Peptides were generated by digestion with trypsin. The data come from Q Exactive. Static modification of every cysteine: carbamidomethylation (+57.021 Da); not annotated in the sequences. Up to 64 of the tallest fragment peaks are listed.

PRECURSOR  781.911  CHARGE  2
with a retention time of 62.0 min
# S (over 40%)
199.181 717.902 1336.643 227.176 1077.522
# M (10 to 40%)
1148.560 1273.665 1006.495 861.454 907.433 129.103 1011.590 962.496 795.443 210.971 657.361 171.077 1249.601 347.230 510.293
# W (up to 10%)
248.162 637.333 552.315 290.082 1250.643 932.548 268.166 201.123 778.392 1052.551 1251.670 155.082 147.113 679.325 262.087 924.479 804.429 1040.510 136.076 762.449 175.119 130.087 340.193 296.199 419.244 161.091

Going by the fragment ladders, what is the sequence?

Given a precursor m/z of 781.911 and a charge of 2+, the neutral mass equals 1561.807 Da.

y series, read from the C-terminus, starting from water plus a proton (19.018):
y1 147.113: +128.095 = K
y2 248.162: +101.049 = T
y3 347.230: +99.068 = V
y4 510.293: +163.063 = Y
y5 657.361: +147.068 = F
y6 804.429: +147.068 = F
y7 861.454: +57.025 = G
y8 962.496: +101.042 = T
y9 1077.522: +115.026 = D
y10 1148.560: +71.038 = A
y11 1249.601: +101.041 = T
y12 1336.643: +87.042 = S
MH+ exceeds the last y ion by 226.17, corresponding to a gap consistent with L/I + L/I

These singly charged ions give only part of the sequence: <gap 226.17>STADTGFFYVTK.

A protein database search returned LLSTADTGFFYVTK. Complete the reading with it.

LL accounts for the 226.17 gap (calc. 226.168).
Whole peptide: calculated 1561.803 Da, measured 1561.807.

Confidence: 0.99
Ions assigned: 147.113 (y1), 248.162 (y2), 347.230 (y3), 510.293 (y4), 657.361 (y5), 804.429 (y6), 861.454 (y7), 962.496 (y8), 1077.522 (y9), 1148.560 (y10), 1249.601 (y11), 1336.643 (y12), 227.176 (b2), 129.103 (y1-H2O), 130.087 (y1-NH3), 296.199 (b3-H2O), 199.181 (a2), 201.123 (int. LS), 136.076 (imm(Y))